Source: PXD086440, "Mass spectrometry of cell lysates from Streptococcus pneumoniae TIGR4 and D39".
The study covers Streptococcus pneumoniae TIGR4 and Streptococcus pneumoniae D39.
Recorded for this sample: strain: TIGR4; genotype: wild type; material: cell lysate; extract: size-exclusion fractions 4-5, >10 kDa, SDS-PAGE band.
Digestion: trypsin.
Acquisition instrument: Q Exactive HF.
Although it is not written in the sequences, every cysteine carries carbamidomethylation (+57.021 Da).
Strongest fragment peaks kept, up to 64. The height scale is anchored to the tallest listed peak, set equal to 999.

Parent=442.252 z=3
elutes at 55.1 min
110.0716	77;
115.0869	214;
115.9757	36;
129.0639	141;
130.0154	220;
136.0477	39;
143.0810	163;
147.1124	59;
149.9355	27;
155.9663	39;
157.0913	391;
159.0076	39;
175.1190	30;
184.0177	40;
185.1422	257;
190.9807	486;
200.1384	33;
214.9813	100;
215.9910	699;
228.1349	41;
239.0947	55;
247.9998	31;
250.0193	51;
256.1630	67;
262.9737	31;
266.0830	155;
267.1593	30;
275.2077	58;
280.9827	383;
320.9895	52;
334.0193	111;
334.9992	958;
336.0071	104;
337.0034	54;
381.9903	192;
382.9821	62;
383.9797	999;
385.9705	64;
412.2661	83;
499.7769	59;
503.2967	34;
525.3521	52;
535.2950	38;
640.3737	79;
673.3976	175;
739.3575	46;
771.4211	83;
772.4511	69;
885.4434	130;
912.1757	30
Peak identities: 147.1124: y1 +K; 275.2077: y2 +K; 412.2661: y3 +H; 525.3521: y4 +I; 640.3737: y5 +D; 771.4211: y6 +M; 499.7769: y8(2+) +LN; 535.2950: y9(2+) +A; 143.0810: b2 +AA; 256.1630: b3 +L; 115.0869: a2; 110.0716: Imm-H
Matches:
1. AALALNMDIHKK	50%
2. AALALNMDLHKK	50%
These differ only by I and L, which have the same mass.